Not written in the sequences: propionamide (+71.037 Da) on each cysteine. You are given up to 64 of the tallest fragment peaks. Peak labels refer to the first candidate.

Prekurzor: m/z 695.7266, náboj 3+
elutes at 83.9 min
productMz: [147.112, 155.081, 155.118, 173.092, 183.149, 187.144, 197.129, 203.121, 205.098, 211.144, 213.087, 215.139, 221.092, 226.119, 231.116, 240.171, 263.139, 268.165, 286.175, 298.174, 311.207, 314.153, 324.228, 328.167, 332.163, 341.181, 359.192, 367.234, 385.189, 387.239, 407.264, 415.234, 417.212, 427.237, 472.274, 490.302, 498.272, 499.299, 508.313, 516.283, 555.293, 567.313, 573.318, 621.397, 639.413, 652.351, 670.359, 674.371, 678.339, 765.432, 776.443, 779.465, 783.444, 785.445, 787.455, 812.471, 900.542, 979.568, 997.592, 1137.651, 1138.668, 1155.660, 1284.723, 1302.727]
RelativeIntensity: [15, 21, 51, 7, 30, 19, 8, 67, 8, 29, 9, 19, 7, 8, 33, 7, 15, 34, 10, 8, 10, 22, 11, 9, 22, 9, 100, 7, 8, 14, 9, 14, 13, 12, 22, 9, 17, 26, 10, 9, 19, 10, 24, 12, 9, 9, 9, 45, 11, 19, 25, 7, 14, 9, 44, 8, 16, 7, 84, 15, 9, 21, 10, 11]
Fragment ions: 147.112 y1, 359.192 y3, 472.274 y4, 573.318 y5, 674.371 y6, 787.455 y7, 900.542 y8, 997.592 y9, 499.299 y9^2, 1155.660 y11, 1302.727 y12, 785.445 y15^2, 231.116 b2, 332.163 b3, 516.283 b5, 670.359 b7, 783.444 b8, 341.181 y3-H2O, 1137.651 y11-H2O, 1284.723 y12-H2O, 776.443 y15-H2O^2, 314.153 b3-H2O, 427.237 b4-H2O, 498.272 b5-H2O, 652.351 b7-H2O, 765.432 b8-H2O, 203.121 a2, 155.081 internal-PG, 183.149 internal-PL-CO, 187.144 internal-TI-CO, 197.129 internal-TI-H2O, 205.098 internal-FG, 211.144 internal-PL, 213.087 internal-PD, 215.139 internal-TI, 226.119 internal-APG, 268.165 internal-PGL, 286.175 internal-TIA, 324.228 internal-PLL, 415.234 internal-PGLF
Best candidate: VMTIAPGLFGTPLLTTLPDK [99%]
Precursor mass error: -0.6 ppm
Intensity explained: 77%
Cleavages seen: 14 of 19
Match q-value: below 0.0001
Protein: 3-hydroxyacyl-CoA dehydrogenase type-2 (HSD17B10, O02691)
Species: Bos taurus
Neutral mass: 2084.158 Da

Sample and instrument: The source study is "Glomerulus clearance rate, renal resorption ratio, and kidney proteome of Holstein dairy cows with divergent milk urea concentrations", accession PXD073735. The sample under study is from Bos taurus. Recorded for this sample: strain: German Holstein; material: kidney cortex and medulla; medium: total mixed ration, 15% crude protein. Proteins were digested with trypsin. The mass spectrometer used for acquisition was Q Exactive HF.